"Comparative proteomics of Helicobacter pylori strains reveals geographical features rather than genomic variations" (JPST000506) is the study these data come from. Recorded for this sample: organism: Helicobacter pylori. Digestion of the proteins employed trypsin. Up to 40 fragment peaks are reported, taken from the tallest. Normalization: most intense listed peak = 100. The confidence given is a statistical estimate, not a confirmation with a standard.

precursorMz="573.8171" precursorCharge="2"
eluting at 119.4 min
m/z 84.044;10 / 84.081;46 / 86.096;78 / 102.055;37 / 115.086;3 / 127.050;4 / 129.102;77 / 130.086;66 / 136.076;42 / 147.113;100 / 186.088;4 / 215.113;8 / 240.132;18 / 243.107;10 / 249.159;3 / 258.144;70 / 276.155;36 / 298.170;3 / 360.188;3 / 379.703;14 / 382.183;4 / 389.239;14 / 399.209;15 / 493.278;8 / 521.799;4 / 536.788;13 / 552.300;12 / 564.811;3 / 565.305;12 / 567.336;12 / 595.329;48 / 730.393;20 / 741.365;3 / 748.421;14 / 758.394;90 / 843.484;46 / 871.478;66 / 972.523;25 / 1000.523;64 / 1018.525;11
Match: (+57.02)-NARPVYLEK
How sure: 0.65
Other candidates: none of these, 0.35
Assignments: 147.113 (y1), 276.155 (y2), 389.239 (y3), 552.300 (y4), 748.421 (y6), 243.107 (b2), 399.209 (b3), 595.329 (b5), 298.170 (b5(2+)), 758.394 (b6), 379.703 (b6(2+)), 871.478 (b7), 1000.523 (b8), 129.102 (y1-H2O), 130.086 (y1-NH3), 258.144 (y2-H2O), 382.183 (b3-NH3), 741.365 (b6-NH3), 215.113 (a2), 567.336 (a5), 730.393 (a6), 843.484 (a7), 972.523 (a8), 564.811 (precursor-H2O(2+)), 565.305 (precursor-NH3(2+)), 360.188 (internal-PVY), 84.044 (immonium E-H2O), 84.081 (immonium K-NH3), 86.096 (immonium L/I), 102.055 (immonium E), 136.076 (immonium Y)